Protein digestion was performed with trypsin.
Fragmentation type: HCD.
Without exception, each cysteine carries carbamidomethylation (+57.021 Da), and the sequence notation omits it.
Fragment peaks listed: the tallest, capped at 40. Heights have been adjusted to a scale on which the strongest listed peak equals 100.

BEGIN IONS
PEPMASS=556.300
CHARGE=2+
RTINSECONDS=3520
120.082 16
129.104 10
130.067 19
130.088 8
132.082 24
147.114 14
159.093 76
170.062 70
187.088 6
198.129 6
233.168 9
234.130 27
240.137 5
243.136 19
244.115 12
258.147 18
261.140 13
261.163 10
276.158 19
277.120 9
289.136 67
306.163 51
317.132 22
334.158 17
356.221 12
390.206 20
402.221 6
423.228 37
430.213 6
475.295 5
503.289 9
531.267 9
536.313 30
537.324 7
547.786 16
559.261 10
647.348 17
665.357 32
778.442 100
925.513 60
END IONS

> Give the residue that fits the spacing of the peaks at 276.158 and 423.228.
Delta = 147.070; match: phenylalanine (F) (residue mass 147.068).

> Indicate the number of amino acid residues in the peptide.
The peptide has 8 residues.

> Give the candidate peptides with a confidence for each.
WFLELFEK
Estimated probability: 0.99
Runners-up: -

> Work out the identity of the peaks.
y6 = 778.442; imm. W = 159.093; y7 = 925.513; a2 = 306.163; y3 = 423.228; y5 = 665.357; y4 = 536.313; internal-FLE = 390.206; internal-LE = 243.136; y2 = 276.158; y2-18 = 258.147; b2 = 334.158; y5-18 = 647.348; precursor-17(2+) = 547.786; imm. F = 120.082; y1 = 147.114; internal-LEL = 356.221; y1-18 = 129.104; internal-FL = 261.163; internal-FLEL = 503.289; internal-FE = 277.120; internal-FL-28 = 233.168; y1-17 = 130.088